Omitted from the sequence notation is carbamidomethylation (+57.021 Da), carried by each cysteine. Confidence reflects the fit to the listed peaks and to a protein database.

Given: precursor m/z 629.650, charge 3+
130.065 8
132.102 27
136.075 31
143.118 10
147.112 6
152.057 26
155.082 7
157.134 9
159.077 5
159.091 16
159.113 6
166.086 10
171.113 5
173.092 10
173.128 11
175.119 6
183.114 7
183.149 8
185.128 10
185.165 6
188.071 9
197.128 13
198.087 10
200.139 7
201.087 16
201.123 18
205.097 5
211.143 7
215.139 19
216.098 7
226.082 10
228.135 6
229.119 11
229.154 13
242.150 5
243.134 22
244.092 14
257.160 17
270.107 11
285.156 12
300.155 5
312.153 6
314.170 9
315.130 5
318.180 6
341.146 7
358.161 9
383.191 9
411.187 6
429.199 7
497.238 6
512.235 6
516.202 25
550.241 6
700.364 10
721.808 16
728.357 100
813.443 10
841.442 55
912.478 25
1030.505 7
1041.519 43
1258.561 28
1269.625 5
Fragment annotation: 132.102 = y1 +L | 516.202 = b4 | 728.357 = b6 +IV | 841.442 = b7 +I | 912.478 = b8 +A | 1041.519 = b9 +E | 1269.625 = b11 +LD | 243.134 = y2-H2O | 358.161 = y3-NH3 | 429.199 = y4-NH3 | 700.364 = a6 | 813.443 = a7 | 300.155 = internal-LDA | 314.170 = internal-IAE | 315.130 = internal-ANE
Best match: DREDIVIAELDATANEL - 90%
Modified residues: none
Chemical formula: C79H131N21O32
Share of listed intensity explained: 41%
Taxon: Mus musculus
Order not fixed by the main ion series: D1-D4, I5-V6, L10-D11, A12-E16

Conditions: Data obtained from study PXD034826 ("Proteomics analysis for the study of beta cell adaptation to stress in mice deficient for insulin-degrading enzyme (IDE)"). Organism: Mus musculus. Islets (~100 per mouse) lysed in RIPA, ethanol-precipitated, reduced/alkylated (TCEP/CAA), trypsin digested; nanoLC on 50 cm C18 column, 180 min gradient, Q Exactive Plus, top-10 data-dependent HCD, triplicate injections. Sample details: strain: NOD; material: pancreatic islets. Protease used: trypsin. The software merged each recognised isotope cluster into one peak at charge 1.